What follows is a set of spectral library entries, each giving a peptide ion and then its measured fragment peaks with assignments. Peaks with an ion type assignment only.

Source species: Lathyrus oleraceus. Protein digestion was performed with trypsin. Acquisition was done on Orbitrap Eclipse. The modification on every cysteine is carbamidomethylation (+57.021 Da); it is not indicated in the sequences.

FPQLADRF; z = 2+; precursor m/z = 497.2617
[
84.0438|144 (imm(Q-NH3))
86.0959|103 (imm(L/I))
101.0705|83 (imm(Q))
120.0801|547 (imm(F))
198.1228|82 (internal PQ-CO)
217.1332|195 (a2)
226.1181|301 (internal PQ)
245.1276|89 (b2)
322.1862|130 (y2)
366.1951|179 (y6-H2O^2+)
373.1859|63 (b3)
415.2133|292 (y7-NH3^2+)
423.7266|1000 (y7^2+)
437.2115|64 (y3)
508.2513|385 (y4)
621.3345|751 (y5)
731.3859|83 (y6-H2O)
732.3665|222 (y6-NH3)
749.3931|603 (y6)
846.4467|195 (y7)
]
Conf.: high

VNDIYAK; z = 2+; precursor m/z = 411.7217
[
72.0806|920 (imm(V))
84.0806|413 (imm(K-NH3))
86.0963|310 (imm(L/I))
129.1020|742 (y1-H2O)
130.0860|315 (y1-NH3)
136.0756|542 (imm(Y))
147.1128|508 (y1)
197.0920|189 (b2-NH3)
201.1234|259 (y2-NH3)
214.1187|147 (b2)
218.1501|725 (y2)
230.0774|371 (internal ND)
329.1458|130 (b3)
343.1616|704 (internal NDI)
381.2134|1000 (y3)
392.1820|184 (internal DIY)
494.2975|350 (y4)
609.3238|420 (y5)
706.3395|342 (y6-NH3)
723.3661|660 (y6)
]
Conf.: high

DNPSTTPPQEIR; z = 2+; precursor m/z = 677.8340
[
157.0969|29 (internal PS-CO)
175.1190|28 (y1)
185.0920|68 (internal PS)
212.0664|23 (b2-H2O)
213.0509|22 (b2-NH3)
230.0774|102 (b2)
288.2036|40 (y2)
310.1042|28 (b3-NH3)
327.1311|24 (b3)
370.2092|112 (y6^2+)
387.1884|36 (internal PSTT)
396.1525|21 (b4-H2O)
397.1374|23 (b4-NH3)
414.1632|25 (b4)
462.2518|21 (y8-H2O^2+)
497.2012|23 (b5-H2O)
554.2957|22 (y10-H2O^2+)
563.3006|160 (y10^2+)
598.2482|53 (b6-H2O)
642.3576|86 (y5)
722.3876|25 (y6-NH3)
739.4116|1000 (y6)
840.4599|232 (y7)
941.5060|202 (y8)
1028.5392|145 (y9)
1125.5933|90 (y10)
]
Conf.: high

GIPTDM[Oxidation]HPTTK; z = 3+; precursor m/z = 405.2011
[
86.0964|253 (imm(L/I))
110.0711|124 (imm(H))
129.1021|440 (y1-H2O)
130.0861|227 (y1-NH3)
143.1180|1000 (a2)
147.1130|264 (y1)
171.1130|241 (b2)
223.6347|145 (y4^2+)
248.1610|167 (y2)
314.1348|100 (internal PTD)
349.2092|91 (y3)
428.2499|87 (y4-H2O)
441.7206|137 (y8-CH4SO^2+)
446.2617|510 (y4)
473.7195|115 (y8^2+)
490.2467|127 (y9-CH4SO^2+)
522.2463|158 (y9^2+)
598.2313|115 (internal PTDM[Oxidation]H)
781.3826|111 (y7-CH4SO)
882.4282|154 (y8-CH4SO)
946.4288|140 (y8)
]
Conf.: high